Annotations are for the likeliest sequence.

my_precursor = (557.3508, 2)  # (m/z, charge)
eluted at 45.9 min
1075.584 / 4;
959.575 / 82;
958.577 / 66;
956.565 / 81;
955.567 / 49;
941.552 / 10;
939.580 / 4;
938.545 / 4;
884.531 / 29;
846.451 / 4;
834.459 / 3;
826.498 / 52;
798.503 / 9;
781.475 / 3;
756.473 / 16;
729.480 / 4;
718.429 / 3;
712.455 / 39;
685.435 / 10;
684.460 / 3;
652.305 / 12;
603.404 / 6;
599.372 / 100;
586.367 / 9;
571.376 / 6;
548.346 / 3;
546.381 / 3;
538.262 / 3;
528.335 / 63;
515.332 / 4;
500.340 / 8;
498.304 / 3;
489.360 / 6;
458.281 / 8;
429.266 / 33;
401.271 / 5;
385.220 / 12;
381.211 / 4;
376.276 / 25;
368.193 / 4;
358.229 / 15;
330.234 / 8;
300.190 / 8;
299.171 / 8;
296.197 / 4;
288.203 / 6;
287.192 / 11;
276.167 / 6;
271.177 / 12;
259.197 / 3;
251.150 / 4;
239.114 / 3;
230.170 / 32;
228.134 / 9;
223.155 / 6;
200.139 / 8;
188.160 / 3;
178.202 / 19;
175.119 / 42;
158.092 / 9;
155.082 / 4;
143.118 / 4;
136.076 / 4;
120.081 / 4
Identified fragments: y1 at 175.119, y2 at 288.203, y4 at 515.332, y5 at 586.367, y6 at 685.435, y7 at 756.473, b1 at 287.192, b2 at 358.229, b3 at 429.266, b4 at 528.335, b5 at 599.372, b6 at 712.455, b7 at 826.498, b8 at 939.580, y1-NH3 at 158.092, y2-NH3 at 271.177, y3-NH3 at 385.220, y4-NH3 at 498.304, a1 at 259.197, a2 at 330.234, a3 at 401.271, a4 at 500.340, a5 at 571.376, a6 at 684.460, a7 at 798.503, prec-H2O++ at 548.346, int LN-CO at 200.139, int LN at 228.134, int ALN at 299.171, whole tag at 230.170
Possible peptides:
1. [+229.1629]-GAAVALNIR - 99%
Formula: C46[13C]4H89N14[15N]O13
Monoisotopic mass: 1112.6869 Da
Mass error: +0.1 ppm
Explained intensity: 53%
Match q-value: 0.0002

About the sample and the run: The sample material stems from Mus musculus. Peptides were produced with trypsin as the protease. How were the spectra acquired? On Orbitrap Fusion Lumos, using HCD.